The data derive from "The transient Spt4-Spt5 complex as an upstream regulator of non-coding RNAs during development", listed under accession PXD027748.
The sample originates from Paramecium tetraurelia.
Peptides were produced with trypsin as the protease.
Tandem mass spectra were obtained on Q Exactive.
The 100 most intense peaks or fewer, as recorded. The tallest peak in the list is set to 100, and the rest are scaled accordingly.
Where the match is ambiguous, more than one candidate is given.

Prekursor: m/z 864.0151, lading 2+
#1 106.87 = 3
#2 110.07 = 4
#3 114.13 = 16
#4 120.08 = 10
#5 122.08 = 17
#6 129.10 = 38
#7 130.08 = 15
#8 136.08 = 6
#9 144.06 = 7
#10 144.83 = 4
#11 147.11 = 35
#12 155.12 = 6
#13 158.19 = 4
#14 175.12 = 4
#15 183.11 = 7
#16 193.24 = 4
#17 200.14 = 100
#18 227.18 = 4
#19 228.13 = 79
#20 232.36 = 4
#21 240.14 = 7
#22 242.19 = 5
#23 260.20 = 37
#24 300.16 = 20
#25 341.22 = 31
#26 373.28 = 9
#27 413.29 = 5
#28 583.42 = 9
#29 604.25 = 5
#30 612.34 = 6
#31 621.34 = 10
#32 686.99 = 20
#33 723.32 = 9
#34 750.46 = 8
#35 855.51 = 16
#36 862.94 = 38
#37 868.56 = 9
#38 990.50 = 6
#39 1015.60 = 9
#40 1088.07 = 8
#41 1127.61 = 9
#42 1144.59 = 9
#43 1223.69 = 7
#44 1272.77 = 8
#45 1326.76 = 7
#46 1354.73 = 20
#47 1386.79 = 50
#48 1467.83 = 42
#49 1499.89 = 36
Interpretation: NILNGTVFREPILIK
Reliability: favoured
Lower-ranked matches: NILNGTVFREPIIIK - outside chance
The I/L forms fit the peaks equally well.
Neutral mass: 1726.016 Da
Peak assignments for the leading candidate:
147.11: y1
260.20: y2
373.28: y3
583.42: y5
868.56: y7
1272.77: y11
1386.79: y12
1499.89: y13
750.46: y13++
228.13: b2
341.22: b3
1144.59: b10
621.34: b11++
1354.73: b12
1467.83: b13
129.10: y1-H2O
130.08: y1-NH3
242.19: y2-H2O
612.34: b11-H2O++
200.14: a2
1326.76: a12
855.51: precursor-NH3++
227.18: int(IL)
120.08: immonium F